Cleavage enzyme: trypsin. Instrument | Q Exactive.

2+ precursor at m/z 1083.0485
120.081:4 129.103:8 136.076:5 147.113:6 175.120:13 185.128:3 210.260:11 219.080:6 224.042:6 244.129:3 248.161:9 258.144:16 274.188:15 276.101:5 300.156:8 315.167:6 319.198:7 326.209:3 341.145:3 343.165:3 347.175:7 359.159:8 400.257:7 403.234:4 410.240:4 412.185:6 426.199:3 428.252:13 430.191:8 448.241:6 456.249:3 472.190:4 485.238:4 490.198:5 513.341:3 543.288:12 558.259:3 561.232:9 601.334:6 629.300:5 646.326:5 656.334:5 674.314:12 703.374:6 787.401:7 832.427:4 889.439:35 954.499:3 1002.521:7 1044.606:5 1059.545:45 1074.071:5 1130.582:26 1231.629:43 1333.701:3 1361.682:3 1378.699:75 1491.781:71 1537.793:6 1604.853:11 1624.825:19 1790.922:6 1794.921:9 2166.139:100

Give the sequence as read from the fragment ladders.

Precursor (2+) at m/z 1083.0485: neutral mass 2164.082 Da.

y series, read from the C-terminus, starting from water plus a proton (19.018):
y1 175.120: +156.102 = R
y2 274.188: +99.068 = V
y3 403.234: +129.046 = E
y(n) 703.374: +300.140 = a gap that fits H + Y, or N + W (order open)
y(n) 832.427: +129.053 = E
y(n) 889.439: +57.012 = G
y(n) 1002.521: +113.082 = L/I
y(n) 1059.545: +57.024 = G
y(n) 1130.582: +71.037 = A
y(n) 1231.629: +101.047 = T
y(n) 1378.699: +147.070 = F
y(n) 1491.781: +113.082 = L/I
y(n) 1604.853: +113.072 = L/I
y(n) 1790.922: +186.069 = a gap that fits W, or A + D, or E + G (order open)
MH+ - last y ion: 374.17 = unidentified residues

b ions, from the N-terminus, starting at a proton (1.007):
b2 219.080: +218.073 = a gap that fits A + M(+15.99), or M + S (order open)
b3 276.101: +57.021 = G
b5 490.198: +214.097 = a gap that fits D + V (order open)
b6 561.232: +71.034 = A
b7 674.314: +113.082 = L/I
b8 787.401: +113.087 = L/I
b(n) 1333.701: +546.300 = unidentified residues

b 276.101 plus y 1790.922 differs from the neutral mass plus two protons by 99.07 = V
b 490.198 plus y 1790.922 differs from the neutral mass plus two protons by 115.02 = D

These steps get as far as [218.073]GVDALLFTAGLGE[300.140]EVR, leaving the gaps open. I and L are not distinguished.

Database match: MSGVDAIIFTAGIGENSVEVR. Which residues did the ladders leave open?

218.073 Da is MS, whose residues add up to 218.073.
300.140 Da is NSV, whose residues add up to 300.143.
Total: 2164.083 Da calculated, 2164.082 Da from the precursor.

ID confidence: 99%
Fragment ions: y1 at 175.120; y2 at 274.188; y3 at 403.234; y6 at 703.374; y7 at 832.427; y8 at 889.439; y9 at 1002.521; y10 at 1059.545; y11 at 1130.582; y12 at 1231.629; y13 at 1378.699; y14 at 1491.781; y15 at 1604.853; y17 at 1790.922; b2 at 219.080; b3 at 276.101; b5 at 490.198; b6 at 561.232; b7 at 674.314; b8 at 787.401; b14 at 1333.701; y13-NH3 at 1361.682; b5-H2O at 472.190; a7 at 646.326; internal-AI at 185.128; internal-SGV at 244.129; internal-DAI at 300.156; internal-GVDA at 343.165; internal-SGVD at 359.159; internal-ENSV at 430.191; imm F at 120.081